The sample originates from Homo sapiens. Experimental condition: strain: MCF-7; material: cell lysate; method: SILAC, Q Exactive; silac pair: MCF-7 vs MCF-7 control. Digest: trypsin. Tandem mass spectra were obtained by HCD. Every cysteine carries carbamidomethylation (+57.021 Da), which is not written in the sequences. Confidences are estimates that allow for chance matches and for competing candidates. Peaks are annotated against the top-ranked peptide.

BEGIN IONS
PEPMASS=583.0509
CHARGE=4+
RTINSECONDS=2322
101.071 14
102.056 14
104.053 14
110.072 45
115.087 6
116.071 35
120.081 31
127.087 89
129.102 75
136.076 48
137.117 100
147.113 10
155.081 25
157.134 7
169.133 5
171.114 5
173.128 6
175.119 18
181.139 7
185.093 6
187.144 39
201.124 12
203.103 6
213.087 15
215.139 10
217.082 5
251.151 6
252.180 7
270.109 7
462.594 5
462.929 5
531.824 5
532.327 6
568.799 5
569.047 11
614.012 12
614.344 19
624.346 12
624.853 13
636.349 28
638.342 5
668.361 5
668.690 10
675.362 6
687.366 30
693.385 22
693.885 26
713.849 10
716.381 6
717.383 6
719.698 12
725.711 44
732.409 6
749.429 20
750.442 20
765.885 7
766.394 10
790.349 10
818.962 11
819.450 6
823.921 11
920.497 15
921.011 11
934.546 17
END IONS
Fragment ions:
175.119 → y1
636.349 → y5
749.429 → y6
934.546 → y8
531.824 → y9²⁺
624.853 → y11²⁺
693.385 → y12²⁺
462.594 → y12³⁺
920.497 → y16²⁺
614.012 → y16³⁺
668.361 → y17³⁺
687.366 → y18³⁺
725.711 → y19³⁺
568.799 → y20⁴⁺
155.081 → b2
270.109 → b3
732.409 → y6-NH3
127.087 → a2
171.114 → internal-LG
185.093 → internal-PN[+0.9840]-CO
213.087 → internal-PN[+0.9840]
251.151 → internal-HL
101.071 → immonium Q
102.056 → immonium E
110.072 → immonium H
120.081 → immonium F
136.076 → immonium Y
462.929 → y12³⁺ M+1
532.327 → y9²⁺ M+1
569.047 → y20⁴⁺ M+1
614.344 → y16³⁺ M+1
668.690 → y17³⁺ M+1
693.885 → y12²⁺ M+1
Top candidate: GPN[+0.9840]GYGFHLHGEKGKLGQYIR
Reliability: confident, 99%
Chemical formula: C106H157N31O29
Error: -0.8 ppm
Explained intensity: 56%
Bond coverage: 12 of 20
Protein match: Na(+)/H(+) exchange regulatory cofactor NHE-RF1 (NHERF1, O14745)
Neutral mass: 2328.174 Da